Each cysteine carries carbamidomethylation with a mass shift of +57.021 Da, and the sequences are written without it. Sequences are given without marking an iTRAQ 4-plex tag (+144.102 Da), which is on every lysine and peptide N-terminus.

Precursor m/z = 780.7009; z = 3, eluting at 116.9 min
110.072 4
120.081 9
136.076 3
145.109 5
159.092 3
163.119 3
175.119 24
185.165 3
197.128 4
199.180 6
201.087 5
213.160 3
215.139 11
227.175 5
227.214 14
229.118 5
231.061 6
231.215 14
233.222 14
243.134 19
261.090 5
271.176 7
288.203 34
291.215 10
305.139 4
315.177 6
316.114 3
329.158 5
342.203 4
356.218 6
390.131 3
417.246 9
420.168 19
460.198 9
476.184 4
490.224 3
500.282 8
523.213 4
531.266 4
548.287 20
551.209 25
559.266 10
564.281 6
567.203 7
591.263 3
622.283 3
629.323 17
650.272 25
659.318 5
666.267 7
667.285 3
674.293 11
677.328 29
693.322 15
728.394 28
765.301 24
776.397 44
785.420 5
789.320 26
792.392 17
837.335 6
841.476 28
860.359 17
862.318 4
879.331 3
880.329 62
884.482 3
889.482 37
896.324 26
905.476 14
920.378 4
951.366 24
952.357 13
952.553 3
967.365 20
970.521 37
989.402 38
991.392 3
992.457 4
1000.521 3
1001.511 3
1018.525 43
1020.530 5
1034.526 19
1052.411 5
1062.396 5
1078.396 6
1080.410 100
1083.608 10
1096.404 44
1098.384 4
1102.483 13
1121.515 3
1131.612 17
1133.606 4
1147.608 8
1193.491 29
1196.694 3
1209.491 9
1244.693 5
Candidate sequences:
#1 CDM(+15.99)VDDAELLELVEMEIR, probability 0.95
Elemental formula: C94[13C]3H162N23[15N]O36S3 | Monoisotopic mass: 2339.0817 Da | Mass error: -0.3 ppm | Intensity explained: 33% | Backbone bonds with an ion: 16 of 17 | From protein: Elongation factor Tu (tuf1, Q5F5Q8) | Residues: 138-155 | Organism: Neisseria gonorrhoeae | Neutral mass: 2339.081 Da
Assignments: y6 (776.397), b8 (1096.404), y8 (1018.525), y7 (889.482), y2 (288.203), y5 (677.328), b6 (896.324), y1 (175.119), b7 (967.365), y4 (548.287), b2 (420.168), y9 (1131.612), y3 (417.246), b9 (1209.491), b3 (567.203), b4 (666.267), y2-NH3 (271.176), int. ELL (356.218), b8-H2O (1078.396), tag ion (145.109), y5-H2O (659.318), y10 (1244.693), b1 (305.139), int. ELV (342.203), y8-H2O (1000.521), int. DAE (316.114), int. EME (390.131)

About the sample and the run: Sample species: Neisseria gonorrhoeae. Conditions of this sample: material: cells; medium: GC agar; time: 20 h growth; extract: whole-cell lysate, tryptic peptides; itraq channels: reference strain ATCC 49226 (114) and three cephalosporin-resistant clinical isolates (115, 116, 117). The digestion used trypsin. The data come from Q Exactive.